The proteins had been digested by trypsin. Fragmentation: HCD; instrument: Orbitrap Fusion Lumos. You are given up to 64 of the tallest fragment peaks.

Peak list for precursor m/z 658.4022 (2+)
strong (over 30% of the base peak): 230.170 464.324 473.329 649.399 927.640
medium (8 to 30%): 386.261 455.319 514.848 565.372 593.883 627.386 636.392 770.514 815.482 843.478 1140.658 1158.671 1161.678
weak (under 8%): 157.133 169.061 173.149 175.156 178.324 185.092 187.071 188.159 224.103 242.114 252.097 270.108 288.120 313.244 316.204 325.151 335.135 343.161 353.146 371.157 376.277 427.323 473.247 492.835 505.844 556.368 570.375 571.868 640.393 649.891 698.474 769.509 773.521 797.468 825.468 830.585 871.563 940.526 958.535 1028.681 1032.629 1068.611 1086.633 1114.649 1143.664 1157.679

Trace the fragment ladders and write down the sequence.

For precursor m/z 658.4022 and charge 2+: neutral mass 1314.790 Da.

y series, read from the C-terminus, beginning at water plus a proton (19.018):
y1 376.277: +357.259 = K(+229.16)
y2 473.329: +97.052 = P
y3 830.585: +357.256 = K(+229.16)
y4 927.640: +97.055 = P
y5 1028.681: +101.041 = T
Difference between MH+ and the last y ion: 287.12 = a gap, perhaps T + W

b series, read from the N-terminus, starting from a proton (1.007):
b? 187.071: +186.064 = a gap, perhaps W, or A + D, or E + G
b? 288.120: +101.049 = T
b? 843.478: +555.358 = a gap, not read here
b? 940.526: +97.048 = P
Interval from the last b ion to the full peptide (MH+ less H2O): 357.26 = K(+229.16)

So far the sequence reads <gap 186.064>TTPK(+229.16)PK(+229.16), with masses in place of the unread parts.

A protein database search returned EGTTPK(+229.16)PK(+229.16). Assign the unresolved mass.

EG accounts for the 186.064 gap (calc. 186.064).
The peptide's calculated mass is 1314.791 Da.

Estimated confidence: 99%
Assignments:
169.06,b2-H2O
187.07,b2
230.17,cleaved tag
270.11,b3-H2O
288.12,b3
371.16,b4-H2O
376.28,y1
455.32,y2-H2O
464.32,y4^2+
473.33,y2
505.84,y5-H2O^2+
514.85,y5^2+
556.37,y6-H2O^2+
565.37,y6^2+
593.88,y7^2+
649.40,precursor-H2O^2+
649.89,precursor-NH3^2+
815.48,a6
825.47,b6-H2O
830.59,y3
843.48,b6
927.64,y4
940.53,b7
1028.68,y5